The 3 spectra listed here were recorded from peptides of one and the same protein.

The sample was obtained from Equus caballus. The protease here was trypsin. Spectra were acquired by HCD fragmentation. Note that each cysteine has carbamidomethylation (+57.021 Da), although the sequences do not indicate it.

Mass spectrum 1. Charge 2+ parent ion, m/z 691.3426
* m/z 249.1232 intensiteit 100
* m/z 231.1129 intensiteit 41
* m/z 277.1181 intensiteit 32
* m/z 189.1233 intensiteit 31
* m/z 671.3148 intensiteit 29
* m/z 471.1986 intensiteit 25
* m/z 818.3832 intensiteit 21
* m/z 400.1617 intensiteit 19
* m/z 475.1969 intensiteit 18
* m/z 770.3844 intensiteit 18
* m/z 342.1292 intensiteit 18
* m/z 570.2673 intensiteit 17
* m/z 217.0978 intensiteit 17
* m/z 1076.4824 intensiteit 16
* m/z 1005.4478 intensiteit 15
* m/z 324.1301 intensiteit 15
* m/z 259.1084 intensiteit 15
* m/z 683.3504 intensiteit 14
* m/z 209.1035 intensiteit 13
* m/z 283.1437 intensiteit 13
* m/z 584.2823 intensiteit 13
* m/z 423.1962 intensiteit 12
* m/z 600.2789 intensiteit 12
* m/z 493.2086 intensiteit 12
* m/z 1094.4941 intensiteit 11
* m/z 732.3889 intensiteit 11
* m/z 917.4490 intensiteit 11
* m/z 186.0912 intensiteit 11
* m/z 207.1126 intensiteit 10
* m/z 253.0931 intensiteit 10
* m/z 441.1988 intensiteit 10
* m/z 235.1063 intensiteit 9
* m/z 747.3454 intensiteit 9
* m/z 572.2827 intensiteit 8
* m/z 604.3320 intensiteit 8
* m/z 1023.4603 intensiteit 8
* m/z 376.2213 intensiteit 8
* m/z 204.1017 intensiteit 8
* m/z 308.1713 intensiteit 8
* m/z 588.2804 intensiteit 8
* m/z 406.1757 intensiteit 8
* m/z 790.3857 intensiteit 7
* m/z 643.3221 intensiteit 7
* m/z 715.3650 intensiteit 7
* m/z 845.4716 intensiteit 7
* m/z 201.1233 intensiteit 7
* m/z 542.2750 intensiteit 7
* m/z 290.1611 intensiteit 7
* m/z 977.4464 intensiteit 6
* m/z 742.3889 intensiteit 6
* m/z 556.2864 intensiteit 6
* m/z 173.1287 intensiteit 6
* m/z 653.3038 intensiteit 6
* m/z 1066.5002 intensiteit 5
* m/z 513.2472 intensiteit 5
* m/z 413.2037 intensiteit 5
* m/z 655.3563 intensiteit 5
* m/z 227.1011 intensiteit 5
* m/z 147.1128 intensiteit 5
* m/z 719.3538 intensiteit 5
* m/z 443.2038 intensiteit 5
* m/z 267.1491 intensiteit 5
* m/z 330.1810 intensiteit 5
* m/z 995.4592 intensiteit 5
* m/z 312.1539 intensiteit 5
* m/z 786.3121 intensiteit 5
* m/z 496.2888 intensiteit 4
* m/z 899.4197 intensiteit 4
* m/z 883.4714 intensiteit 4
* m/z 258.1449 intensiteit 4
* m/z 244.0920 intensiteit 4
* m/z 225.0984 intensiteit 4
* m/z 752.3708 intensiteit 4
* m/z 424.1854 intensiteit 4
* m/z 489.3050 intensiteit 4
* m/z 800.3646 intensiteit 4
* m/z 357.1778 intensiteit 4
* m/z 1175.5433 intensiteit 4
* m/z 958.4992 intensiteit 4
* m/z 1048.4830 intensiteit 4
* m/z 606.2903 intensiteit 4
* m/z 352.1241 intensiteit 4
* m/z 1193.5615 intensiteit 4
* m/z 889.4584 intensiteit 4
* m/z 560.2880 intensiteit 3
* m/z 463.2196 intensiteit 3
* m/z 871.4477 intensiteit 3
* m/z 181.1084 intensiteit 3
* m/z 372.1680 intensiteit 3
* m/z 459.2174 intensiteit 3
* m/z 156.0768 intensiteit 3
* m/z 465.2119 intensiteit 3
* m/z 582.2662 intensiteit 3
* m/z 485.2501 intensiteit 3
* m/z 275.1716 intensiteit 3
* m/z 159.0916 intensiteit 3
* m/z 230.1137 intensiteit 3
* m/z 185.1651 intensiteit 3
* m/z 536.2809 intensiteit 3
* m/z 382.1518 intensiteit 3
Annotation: y2+ (189.1233), y5+ (496.2888), y9+ (958.4992), b2+ (277.1181), b3+ (424.1854), b8+ (1023.4603), b9+ (1094.4941), b10+ (1193.5615), b2-H2O+ (259.1084), b3-H2O+ (406.1757), b4-H2O+ (493.2086), b5-H2O+ (606.2903), b8-H2O+ (1005.4478), b9-H2O+ (1076.4824), b10-H2O+ (1175.5433), b10-H2O++ (588.2804), a2+ (249.1232), a8+ (995.4592), a9+ (1066.5002), int. HAV (308.1713), int. DHA (324.1301), int. FDH (400.1617), int. DHAV (423.1962), int. SLFD (463.2196), int. FDHA (471.1986), int. LFDH (513.2472)
Best match: EFFSLFDHAVLG
Confidence: secure

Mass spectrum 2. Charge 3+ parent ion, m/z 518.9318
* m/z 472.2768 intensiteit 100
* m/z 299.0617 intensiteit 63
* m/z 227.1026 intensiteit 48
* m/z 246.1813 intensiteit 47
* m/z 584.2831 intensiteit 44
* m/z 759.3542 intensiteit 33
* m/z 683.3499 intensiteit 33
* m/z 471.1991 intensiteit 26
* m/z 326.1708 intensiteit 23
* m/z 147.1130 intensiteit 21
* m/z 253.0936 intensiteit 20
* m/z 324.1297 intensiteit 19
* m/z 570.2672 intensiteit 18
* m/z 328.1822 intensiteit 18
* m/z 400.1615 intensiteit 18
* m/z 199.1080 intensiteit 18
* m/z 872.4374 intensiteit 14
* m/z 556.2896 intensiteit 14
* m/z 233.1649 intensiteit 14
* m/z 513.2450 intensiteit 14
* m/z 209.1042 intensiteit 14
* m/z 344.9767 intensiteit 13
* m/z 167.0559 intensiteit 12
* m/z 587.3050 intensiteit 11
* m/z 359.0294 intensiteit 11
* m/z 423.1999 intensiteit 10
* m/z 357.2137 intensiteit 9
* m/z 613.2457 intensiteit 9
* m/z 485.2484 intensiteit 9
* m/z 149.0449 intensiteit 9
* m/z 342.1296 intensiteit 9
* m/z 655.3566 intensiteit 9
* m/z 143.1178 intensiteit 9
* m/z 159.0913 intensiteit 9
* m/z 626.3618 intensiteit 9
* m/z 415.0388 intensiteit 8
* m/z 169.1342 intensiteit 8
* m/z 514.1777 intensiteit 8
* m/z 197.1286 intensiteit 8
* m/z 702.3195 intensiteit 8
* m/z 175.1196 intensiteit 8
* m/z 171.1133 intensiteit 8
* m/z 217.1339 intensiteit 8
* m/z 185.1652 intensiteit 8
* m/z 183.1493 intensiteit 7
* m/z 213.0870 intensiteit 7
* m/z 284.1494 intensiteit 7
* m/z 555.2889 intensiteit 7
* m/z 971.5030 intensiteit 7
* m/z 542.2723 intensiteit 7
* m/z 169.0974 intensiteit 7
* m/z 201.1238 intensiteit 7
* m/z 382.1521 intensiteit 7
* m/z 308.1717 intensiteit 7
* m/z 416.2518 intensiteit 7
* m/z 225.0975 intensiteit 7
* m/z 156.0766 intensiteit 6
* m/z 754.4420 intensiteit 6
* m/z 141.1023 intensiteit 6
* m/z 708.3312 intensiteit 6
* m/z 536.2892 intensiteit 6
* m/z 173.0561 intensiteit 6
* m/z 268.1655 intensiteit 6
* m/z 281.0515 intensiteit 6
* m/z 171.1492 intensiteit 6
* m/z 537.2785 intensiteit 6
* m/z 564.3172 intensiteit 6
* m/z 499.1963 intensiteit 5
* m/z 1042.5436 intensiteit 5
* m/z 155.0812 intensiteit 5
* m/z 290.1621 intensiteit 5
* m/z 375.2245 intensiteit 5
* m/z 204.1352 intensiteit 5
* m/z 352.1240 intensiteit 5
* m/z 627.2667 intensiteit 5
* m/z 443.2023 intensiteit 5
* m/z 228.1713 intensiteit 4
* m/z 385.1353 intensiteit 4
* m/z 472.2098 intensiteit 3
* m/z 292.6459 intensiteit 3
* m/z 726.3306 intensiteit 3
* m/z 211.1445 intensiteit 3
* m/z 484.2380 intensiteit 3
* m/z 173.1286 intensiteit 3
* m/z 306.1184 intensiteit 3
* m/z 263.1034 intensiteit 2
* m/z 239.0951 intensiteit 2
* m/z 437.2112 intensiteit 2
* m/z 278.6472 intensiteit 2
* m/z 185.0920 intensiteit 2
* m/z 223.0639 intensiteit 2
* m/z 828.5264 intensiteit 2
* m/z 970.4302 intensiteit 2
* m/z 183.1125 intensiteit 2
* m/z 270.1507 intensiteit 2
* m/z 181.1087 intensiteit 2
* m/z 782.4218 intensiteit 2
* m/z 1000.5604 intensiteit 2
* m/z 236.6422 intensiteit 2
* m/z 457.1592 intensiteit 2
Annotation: y1+ (147.1130), y2+ (246.1813), y3+ (375.2245), y4+ (472.2768), y4++ (236.6422), y5+ (587.3050), y7+ (759.3542), y8+ (872.4374), y9+ (971.5030), y10+ (1042.5436), b4+ (513.2450), b5+ (584.2831), b5++ (292.6459), b6+ (683.3499), y2-H2O+ (228.1713), y3-H2O+ (357.2137), a2+ (233.1649), a4+ (485.2484), a5+ (556.2896), a6+ (655.3566), int. HAV (308.1717), int. DHA (324.1297), int. PEV (326.1708), int. DPE (342.1296), int. GDDP (385.1353), int. FDH (400.1615), int. DHAV (423.1999), int. DDPE (457.1592), int. FDHA (471.1991)
Best match: LFDHAVLGDDPEVK
Confidence: secure

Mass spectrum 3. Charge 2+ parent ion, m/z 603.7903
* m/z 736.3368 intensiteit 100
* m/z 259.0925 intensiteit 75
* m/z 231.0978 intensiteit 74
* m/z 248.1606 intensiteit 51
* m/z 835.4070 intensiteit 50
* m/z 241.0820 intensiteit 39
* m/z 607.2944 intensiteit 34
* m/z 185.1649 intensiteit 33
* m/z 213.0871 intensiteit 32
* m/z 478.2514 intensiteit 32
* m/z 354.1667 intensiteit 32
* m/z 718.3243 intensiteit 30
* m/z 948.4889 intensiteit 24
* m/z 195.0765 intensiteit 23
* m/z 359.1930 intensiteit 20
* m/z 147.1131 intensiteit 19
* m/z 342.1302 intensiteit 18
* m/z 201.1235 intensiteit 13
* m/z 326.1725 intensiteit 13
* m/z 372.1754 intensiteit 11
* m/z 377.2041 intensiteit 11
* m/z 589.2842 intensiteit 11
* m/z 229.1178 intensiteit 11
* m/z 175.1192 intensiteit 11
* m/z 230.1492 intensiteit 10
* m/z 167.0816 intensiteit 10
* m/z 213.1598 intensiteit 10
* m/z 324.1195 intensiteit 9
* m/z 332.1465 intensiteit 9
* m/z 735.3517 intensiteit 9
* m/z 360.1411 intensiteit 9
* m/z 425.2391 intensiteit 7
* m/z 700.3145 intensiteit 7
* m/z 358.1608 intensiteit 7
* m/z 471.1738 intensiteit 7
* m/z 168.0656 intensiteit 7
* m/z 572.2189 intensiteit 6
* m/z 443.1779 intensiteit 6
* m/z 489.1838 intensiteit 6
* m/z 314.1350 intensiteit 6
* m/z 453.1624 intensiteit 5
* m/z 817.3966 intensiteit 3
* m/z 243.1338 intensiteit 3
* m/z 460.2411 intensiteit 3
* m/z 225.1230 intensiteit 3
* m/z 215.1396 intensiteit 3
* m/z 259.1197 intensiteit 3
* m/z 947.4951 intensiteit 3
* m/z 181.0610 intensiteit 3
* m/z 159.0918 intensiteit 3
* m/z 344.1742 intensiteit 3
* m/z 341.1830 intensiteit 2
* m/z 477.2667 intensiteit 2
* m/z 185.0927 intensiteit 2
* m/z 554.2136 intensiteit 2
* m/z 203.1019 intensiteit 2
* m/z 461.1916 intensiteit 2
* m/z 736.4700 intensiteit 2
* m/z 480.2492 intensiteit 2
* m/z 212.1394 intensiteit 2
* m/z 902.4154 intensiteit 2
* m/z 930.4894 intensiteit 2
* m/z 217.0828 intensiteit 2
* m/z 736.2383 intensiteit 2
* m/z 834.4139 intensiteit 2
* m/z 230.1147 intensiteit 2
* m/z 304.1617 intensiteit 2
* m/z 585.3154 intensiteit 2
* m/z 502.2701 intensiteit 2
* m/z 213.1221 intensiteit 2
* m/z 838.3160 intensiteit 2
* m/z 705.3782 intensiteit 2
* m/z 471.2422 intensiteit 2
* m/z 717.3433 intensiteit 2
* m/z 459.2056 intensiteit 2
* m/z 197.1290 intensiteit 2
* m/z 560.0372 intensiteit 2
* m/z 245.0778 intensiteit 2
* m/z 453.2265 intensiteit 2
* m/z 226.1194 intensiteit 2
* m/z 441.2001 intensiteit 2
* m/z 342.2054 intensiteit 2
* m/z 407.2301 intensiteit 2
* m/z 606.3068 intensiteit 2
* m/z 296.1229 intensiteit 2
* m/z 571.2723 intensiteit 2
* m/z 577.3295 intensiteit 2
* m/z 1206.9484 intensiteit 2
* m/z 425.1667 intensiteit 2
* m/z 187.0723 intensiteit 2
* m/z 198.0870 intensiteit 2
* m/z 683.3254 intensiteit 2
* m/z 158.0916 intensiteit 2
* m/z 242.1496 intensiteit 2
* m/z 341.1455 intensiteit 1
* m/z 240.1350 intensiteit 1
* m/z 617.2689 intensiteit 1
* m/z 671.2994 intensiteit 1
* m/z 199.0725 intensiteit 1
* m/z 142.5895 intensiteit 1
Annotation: y1+ (147.1131), y2+ (248.1606), y3+ (377.2041), y4+ (478.2514), y5+ (607.2944), y6+ (736.3368), y7+ (835.4070), y8+ (948.4889), b2+ (259.0925), b3+ (372.1754), b4+ (471.2422), y2-H2O+ (230.1492), y3-H2O+ (359.1930), y4-H2O+ (460.2411), y5-H2O+ (589.2842), y6-H2O+ (718.3243), y7-H2O+ (817.3966), b2-H2O+ (241.0820), b3-H2O+ (354.1667), a2+ (231.0978), int. LV-CO (185.1649), int. VE-CO (201.1235), int. LV (213.1598), int. EL-CO (215.1396), int. EL-H2O (225.1230), int. VE (229.1178), int. EL (243.1338), int. TQ[Deamidated]T-H2O (314.1350), int. TQ[Deamidated]T (332.1465), int. EET-H2O (342.1302), int. ELV (342.2054), int. VEE (358.1608), int. EET (360.1411), int. VEET (459.2056), int. ETQ[Deamidated]T (461.1916), int. EETQ[Deamidated] (489.1838)
Best match: EELVEETQ[Deamidated]TK
Confidence: secure

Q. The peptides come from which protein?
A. Pseudouridine 5'-phosphatase (PUDP, F6Q1R8).

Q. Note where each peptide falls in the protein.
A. EELVEETQTK (75-84), EFFSLFDHAVLG (132-143), LFDHAVLGDDPEVK (136-149).

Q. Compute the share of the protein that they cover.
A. 28 of 239 amino acid residues (12%).